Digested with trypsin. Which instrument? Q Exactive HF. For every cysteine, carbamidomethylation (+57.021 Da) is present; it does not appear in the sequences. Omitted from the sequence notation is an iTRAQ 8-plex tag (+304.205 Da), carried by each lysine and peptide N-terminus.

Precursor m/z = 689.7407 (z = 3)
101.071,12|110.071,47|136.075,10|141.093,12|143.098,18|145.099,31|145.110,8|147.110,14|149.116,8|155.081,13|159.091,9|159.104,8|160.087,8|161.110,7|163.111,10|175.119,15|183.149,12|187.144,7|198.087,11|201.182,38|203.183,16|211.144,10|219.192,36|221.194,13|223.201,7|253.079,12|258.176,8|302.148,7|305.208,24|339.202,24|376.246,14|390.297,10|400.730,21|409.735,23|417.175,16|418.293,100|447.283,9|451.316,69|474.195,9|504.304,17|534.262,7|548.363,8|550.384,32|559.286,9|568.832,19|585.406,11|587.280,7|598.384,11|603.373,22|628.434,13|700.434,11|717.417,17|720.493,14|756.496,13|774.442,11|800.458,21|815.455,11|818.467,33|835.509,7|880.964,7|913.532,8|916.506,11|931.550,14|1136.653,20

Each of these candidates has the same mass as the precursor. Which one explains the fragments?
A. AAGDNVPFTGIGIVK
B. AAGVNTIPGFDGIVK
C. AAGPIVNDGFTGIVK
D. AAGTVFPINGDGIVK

Best fit: B

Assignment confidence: secure, 99%
Labelled peaks: y1 = 451.316, y2 = 550.384, y4 = 720.493, y5 = 835.509, y8 = 1136.653, y8 2+ = 568.832, b1 = 376.246, b2 = 447.283, b3 = 504.304, b4 = 603.373, b5 = 717.417, b6 = 818.467, b7 = 931.550, b6-H2O = 800.458, b7-H2O = 913.532, PGF internal = 302.148, PGFD internal = 417.175, PGFDG internal = 474.195, PGFDGI internal = 587.280, cleaved tag = 305.208